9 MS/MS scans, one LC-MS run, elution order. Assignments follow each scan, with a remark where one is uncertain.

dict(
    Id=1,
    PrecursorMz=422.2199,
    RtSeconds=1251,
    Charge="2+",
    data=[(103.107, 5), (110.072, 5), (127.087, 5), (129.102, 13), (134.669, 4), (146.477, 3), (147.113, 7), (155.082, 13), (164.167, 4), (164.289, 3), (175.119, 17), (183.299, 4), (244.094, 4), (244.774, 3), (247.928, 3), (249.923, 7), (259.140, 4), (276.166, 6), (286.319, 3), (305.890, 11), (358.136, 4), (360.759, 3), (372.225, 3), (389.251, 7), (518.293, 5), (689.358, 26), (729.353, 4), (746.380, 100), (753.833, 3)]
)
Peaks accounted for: 127.087 (a2); 155.082 (b2); 175.119 (y1); 244.094 (NE internal); 259.140 (y2-NH3); 276.166 (y2); 358.136 (GGNE internal); 372.225 (y3-NH3); 389.251 (y3); 518.293 (y4); 689.358 (y6); 729.353 (y7-NH3); 746.380 (y7)
Match: PGGNEITR
Estimated probability: 0.99

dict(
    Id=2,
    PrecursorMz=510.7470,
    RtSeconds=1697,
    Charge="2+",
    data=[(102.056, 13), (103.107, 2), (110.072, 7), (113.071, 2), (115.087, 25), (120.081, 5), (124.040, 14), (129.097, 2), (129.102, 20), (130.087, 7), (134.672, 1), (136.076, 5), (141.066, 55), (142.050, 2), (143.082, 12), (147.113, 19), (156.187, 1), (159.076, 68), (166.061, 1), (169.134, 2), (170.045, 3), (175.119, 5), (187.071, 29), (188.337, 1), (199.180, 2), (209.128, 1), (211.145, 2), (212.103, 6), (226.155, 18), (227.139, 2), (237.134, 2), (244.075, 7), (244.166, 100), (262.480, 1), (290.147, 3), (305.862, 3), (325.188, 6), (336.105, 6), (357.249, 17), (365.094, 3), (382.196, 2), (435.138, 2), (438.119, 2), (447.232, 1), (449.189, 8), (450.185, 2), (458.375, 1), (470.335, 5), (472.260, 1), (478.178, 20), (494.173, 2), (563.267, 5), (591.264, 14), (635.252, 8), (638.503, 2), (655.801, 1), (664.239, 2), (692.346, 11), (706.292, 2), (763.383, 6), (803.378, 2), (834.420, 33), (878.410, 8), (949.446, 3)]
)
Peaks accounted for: 115.087 (a2); 129.102 (y1-H2O); 130.087 (y1-NH3); 143.082 (b2); 147.113 (y1); 226.155 (y2-H2O); 227.139 (y2-NH3); 244.166 (y2); 357.249 (y3); 470.335 (y4); 635.252 (C[+305.0682]LL internal); 664.239 (b4); 706.292 (AC[+305.0682]LL internal); 878.410 (y5); 949.446 (y6)
Match: AAC[+305.0682]LLPK
Estimated probability: 0.40
Competing matches: something unlisted (confidence 0.60)

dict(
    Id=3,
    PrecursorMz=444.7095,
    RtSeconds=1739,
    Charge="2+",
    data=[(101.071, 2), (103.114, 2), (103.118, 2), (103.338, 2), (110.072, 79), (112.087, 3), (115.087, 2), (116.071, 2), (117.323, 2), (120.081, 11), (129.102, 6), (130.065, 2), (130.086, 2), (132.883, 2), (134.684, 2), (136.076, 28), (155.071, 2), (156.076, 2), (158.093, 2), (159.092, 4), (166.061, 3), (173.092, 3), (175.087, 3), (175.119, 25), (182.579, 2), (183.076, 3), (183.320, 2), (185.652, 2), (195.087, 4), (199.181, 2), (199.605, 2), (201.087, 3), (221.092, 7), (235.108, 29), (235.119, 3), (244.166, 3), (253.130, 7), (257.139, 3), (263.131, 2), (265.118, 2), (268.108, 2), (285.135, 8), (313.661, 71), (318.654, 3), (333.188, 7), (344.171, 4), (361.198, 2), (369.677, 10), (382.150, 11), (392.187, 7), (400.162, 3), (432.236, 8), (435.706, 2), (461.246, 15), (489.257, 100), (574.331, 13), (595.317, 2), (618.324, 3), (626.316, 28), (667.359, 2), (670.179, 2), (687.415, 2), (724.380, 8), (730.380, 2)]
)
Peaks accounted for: 110.072 (imm H); 112.087 (imm R-NH3); 120.081 (imm F); 158.093 (y1-NH3); 159.092 (imm W); 175.119 (y1); 195.087 (HG internal); 235.108 (a2); 257.139 (FH-CO internal); 285.135 (FH internal); 313.661 (y5++); 344.171 (y2-NH3); 361.198 (y2); 382.150 (b3-H2O); 400.162 (b3); 432.236 (y3); 435.706 (precursor-H2O++); 489.257 (y4); 626.316 (y5)
Match: DFHGAWR
Estimated probability: 0.98

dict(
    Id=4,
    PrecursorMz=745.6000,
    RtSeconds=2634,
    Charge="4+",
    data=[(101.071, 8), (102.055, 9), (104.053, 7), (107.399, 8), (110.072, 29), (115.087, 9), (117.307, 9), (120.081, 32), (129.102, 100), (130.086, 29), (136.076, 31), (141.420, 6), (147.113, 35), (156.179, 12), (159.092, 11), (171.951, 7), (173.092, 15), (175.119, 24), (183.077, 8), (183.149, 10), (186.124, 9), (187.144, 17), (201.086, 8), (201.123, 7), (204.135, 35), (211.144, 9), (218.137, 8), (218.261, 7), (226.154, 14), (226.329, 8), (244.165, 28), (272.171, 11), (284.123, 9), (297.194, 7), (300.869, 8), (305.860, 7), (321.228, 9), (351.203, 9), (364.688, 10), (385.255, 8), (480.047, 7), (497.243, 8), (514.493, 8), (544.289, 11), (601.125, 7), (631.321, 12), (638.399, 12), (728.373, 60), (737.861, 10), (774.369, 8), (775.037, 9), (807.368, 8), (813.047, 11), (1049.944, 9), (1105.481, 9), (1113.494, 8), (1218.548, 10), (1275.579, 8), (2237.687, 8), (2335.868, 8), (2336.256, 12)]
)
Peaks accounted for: 101.071 (imm Q); 102.055 (imm E); 104.053 (imm M); 129.102 (y1-H2O); 130.086 (y1-NH3); 147.113 (y1); 159.092 (imm W); 186.124 (y2-H2O); 204.135 (y2); 226.154 (b2); 321.228 (b3-H2O); 364.688 (y7++); 544.289 (y5); 631.321 (y6); 638.399 (b5); 728.373 (y7); 1218.548 (b22++)
Match: KPIWLSQM[+15.9949]SCSGREATLQ[+0.9840]DCPSGPWGK
Estimated probability: 0.45
Competing matches: KPIWLSQ[+0.9840]M[+15.9949]SCSGREATLQDCPSGPWGK (confidence 0.25); KPIWLSQM[+15.9949]SCSGREATLQDCPSGPWGK picked at isotope +1 (confidence 0.20)
A deamidated peptide is hard to tell from a heavier isotope of the unmodified one.

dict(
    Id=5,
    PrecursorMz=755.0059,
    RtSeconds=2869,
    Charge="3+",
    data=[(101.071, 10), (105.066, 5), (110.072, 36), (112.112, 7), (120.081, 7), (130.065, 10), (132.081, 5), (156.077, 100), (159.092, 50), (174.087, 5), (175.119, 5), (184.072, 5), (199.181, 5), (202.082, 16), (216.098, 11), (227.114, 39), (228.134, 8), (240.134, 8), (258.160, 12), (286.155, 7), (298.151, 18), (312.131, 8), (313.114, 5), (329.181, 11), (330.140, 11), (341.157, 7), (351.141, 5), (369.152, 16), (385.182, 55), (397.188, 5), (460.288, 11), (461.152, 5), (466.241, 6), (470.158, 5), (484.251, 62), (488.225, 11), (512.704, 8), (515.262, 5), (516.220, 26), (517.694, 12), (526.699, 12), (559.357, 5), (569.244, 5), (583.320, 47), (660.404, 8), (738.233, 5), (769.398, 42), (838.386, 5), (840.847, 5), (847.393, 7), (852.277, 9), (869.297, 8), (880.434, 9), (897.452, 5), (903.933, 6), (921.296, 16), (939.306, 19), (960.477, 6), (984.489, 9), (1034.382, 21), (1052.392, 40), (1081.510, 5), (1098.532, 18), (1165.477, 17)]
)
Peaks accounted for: -
Match: unassigned

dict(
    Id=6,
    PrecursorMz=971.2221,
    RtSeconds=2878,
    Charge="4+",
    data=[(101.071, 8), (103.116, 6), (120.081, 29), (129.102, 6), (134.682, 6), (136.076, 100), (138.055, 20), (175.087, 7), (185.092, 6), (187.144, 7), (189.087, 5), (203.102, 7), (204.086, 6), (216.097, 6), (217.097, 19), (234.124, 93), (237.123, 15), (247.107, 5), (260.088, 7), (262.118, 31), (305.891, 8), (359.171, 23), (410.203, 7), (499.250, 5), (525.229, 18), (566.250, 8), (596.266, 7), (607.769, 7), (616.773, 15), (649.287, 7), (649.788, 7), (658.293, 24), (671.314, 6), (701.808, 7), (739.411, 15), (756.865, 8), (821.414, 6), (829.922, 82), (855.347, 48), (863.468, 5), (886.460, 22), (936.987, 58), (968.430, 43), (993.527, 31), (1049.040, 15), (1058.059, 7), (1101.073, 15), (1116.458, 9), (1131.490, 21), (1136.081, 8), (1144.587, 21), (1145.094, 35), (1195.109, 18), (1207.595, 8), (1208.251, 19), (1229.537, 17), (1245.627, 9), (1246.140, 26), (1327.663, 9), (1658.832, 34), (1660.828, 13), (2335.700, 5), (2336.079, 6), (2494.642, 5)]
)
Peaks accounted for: 101.071 (imm Q); 120.081 (imm F); 129.102 (y1-H2O); 136.076 (imm Y); 185.092 (PS internal); 189.087 (TS internal); 203.102 (TT internal); 216.097 (SQ internal); 234.124 (a2); 260.088 (SGD internal); 262.118 (b2); 359.171 (b3); 410.203 (PPSQ internal); 525.229 (PPSQD internal); 596.266 (PPSQDA internal); 671.314 (b6); 821.414 (y16-NH3++); 829.922 (y16++); 886.460 (y17++); 936.987 (y18++); 993.527 (y19++); 1049.040 (y20-NH3++); 1101.073 (y21++); 1116.458 (b11); 1136.081 (y22-NH3++); 1144.587 (y22++); 1145.094 (y22++ isotope); 1195.109 (y23++); 1207.595 (y35+++); 1229.537 (b12); 1658.832 (y16)
Match: NFPPSQDASGDLYTTSSQLTLP[+15.9949]ATQCLAGKSVTCHVK
Estimated probability: 0.20
Competing matches: NFPPSQDASGDLYTTSSQLTLPATQCLAGKSVTCH[+15.9949]VK (confidence 0.10); something unlisted (confidence 0.70)
Positional isomers that this scan does not fully resolve.

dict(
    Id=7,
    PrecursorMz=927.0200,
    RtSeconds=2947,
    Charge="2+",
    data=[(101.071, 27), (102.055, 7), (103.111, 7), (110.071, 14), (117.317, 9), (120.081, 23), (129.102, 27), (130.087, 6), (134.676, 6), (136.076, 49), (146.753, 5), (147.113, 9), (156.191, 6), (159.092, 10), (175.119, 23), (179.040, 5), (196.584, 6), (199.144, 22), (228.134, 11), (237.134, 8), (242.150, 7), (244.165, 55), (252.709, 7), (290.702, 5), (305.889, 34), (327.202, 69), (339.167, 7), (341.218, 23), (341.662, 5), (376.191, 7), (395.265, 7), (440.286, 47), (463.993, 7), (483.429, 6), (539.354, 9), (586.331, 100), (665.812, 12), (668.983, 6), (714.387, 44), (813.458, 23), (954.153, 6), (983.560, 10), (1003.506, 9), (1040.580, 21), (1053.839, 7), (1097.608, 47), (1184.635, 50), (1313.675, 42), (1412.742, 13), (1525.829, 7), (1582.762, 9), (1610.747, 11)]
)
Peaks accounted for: 129.102 (y1-H2O); 130.087 (y1-NH3); 147.113 (y1); 244.165 (y2); 327.202 (b3); 341.218 (LNL internal); 440.286 (b4); 1412.742 (y13); 1525.829 (y14)
Match: TPKISMPDVNLNLKGPK picked at isotope +1
Estimated probability: 0.55
Competing matches: something unlisted (confidence 0.45)

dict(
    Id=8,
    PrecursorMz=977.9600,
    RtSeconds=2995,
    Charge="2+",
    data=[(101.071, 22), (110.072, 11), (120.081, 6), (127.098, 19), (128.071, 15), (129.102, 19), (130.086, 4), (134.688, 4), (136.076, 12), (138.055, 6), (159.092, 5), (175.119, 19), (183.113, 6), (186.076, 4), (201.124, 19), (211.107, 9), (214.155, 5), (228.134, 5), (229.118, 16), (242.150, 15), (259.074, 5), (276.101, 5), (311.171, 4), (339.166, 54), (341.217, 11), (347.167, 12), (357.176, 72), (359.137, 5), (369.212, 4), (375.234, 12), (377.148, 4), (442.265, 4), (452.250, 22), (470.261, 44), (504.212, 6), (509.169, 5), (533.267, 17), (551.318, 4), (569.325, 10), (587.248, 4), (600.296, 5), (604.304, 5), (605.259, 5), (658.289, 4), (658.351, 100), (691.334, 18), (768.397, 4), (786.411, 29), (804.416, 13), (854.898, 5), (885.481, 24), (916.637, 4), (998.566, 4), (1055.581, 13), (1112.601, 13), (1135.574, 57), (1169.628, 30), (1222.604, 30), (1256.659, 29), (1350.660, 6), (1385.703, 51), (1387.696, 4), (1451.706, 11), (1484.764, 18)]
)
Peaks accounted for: 101.071 (imm Q); 175.119 (y1); 201.124 (a2); 211.107 (b2-H2O); 229.118 (b2); 339.166 (b3-H2O); 347.167 (y3); 357.176 (b3); 359.137 (QM[+15.9949]T-H2O internal); 377.148 (QM[+15.9949]T internal); 504.212 (b4); 587.248 (b5-H2O); 605.259 (b5); 854.898 (y16-H2O++); 1350.660 (y13); 1451.706 (y14)
Match: DIQM[+15.9949]TQTTS[+27.9949]SLSASLGDR
Estimated probability: 0.05
Competing matches: DIQM[+15.9949]TQTTSS[+27.9949]LSASLGDR (confidence 0.05); DIQM[+15.9949]TQTTSSLS[+27.9949]ASLGDR (confidence 0.05); DIQM[+15.9949]TQTTSSLSAS[+27.9949]LGDR (confidence 0.05); something unlisted (confidence 0.80)
Positional isomers that this scan does not fully resolve.

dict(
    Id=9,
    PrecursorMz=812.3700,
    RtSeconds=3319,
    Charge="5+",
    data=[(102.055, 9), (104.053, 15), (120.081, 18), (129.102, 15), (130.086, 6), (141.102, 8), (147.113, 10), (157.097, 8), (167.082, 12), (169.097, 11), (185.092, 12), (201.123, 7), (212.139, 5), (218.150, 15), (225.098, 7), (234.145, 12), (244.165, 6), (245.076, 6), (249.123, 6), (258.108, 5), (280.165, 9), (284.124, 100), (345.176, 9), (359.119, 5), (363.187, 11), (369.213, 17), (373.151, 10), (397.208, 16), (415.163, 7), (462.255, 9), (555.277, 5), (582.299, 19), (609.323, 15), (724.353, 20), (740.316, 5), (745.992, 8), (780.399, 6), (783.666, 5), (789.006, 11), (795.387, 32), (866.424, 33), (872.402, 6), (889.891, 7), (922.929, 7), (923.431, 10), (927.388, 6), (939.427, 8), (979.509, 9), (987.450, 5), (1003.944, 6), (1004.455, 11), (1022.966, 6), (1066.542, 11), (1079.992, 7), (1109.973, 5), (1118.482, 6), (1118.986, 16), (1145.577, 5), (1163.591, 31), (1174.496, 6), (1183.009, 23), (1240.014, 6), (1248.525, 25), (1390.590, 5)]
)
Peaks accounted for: 102.055 (imm E); 104.053 (imm M); 120.081 (imm F); 129.102 (y1-H2O); 130.086 (y1-NH3); 147.113 (y1); 201.123 (y2-NH3); 218.150 (y2); 225.098 (b2); 866.424 (y15++)
Match: SHCIAEVENDEM[+15.9949]PADLPSLAADFVESKDVCKN[+0.9840]YAEAK picked at isotope +2
Estimated probability: 0.20
Competing matches: SHCIAEVEN[+0.9840]DEM[+15.9949]PADLPSLAADFVESKDVCKNYAEAK picked at isotope +2 (confidence 0.15); SHCIAEVENDEM[+15.9949]PADLPSLAADFVESKDVCKNYAEAK picked at isotope +3 (confidence 0.10); something unlisted (confidence 0.55)
A deamidated peptide is hard to tell from a heavier isotope of the unmodified one.

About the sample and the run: The sample analysed here came from Homo sapiens. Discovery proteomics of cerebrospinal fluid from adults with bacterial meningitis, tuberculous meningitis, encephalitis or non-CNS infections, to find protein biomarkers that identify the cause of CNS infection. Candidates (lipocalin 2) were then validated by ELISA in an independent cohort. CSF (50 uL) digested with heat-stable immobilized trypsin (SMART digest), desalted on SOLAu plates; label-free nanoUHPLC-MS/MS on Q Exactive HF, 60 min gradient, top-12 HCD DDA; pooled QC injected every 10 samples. Sample conditions: material: cerebrospinal fluid. Proteins were cut into peptides with trypsin. Instrument for these spectra: Q Exactive HF.